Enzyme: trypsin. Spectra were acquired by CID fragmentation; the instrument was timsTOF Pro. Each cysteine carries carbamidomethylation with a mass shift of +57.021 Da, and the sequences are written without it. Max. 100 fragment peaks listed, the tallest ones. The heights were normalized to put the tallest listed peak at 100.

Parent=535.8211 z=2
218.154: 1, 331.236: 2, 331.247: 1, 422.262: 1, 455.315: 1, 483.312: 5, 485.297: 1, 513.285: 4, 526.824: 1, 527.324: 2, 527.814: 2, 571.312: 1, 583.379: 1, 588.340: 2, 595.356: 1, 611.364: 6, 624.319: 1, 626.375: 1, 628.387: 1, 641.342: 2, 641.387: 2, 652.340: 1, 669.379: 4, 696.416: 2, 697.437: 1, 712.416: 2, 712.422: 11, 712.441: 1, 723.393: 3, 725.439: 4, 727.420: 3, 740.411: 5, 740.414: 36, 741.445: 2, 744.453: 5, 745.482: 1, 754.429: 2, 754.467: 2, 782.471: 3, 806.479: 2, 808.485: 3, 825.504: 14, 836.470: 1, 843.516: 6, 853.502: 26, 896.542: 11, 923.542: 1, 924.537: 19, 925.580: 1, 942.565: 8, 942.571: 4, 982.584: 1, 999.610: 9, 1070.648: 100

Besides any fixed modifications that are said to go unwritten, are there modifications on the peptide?
None to report.

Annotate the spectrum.
218.154 -> y_2 +AK; 331.236 -> y_3 +L; 588.340 -> y_5 +QE; 744.453 -> y_6 +R; 843.516 -> y_7 +V; 422.262 -> y_7++; 942.571 -> y_8 +V; 999.610 -> y_9 +G; 483.312 -> b_5; 611.364 -> b_6 +Q; 740.411 -> b_7 +E; 853.502 -> b_8 +L; 924.537 -> b_9 +A; 571.312 -> y_5-NH3; 727.420 -> y_6-NH3; 825.504 -> y_7-H2O; 982.584 -> y_9-NH3; 723.393 -> b_7-NH3; 836.470 -> b_8-NH3; 455.315 -> a_5; 583.379 -> a_6; 712.416 -> a_7; 896.542 -> a_9; 526.824 -> precursor-H2O++; 1070.648 -> precursor; 513.285 -> VRQE internal

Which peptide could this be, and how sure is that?
AGVVRQELAK (prob. 99%)

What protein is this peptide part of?
Large ribosomal subunit protein eL14y (RPL14B, Q9T043), residues 118 to 127; number of other genes with the same peptide: 1.

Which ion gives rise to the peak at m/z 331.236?
The ion y_3 accounts for m/z 331.236: the last 3 residues (LAK), charge 1+.

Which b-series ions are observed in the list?
b5, b6, b7, b8 and b9.

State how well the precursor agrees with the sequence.
The computed m/z is 535.8195; the error is therefore +3.0 ppm.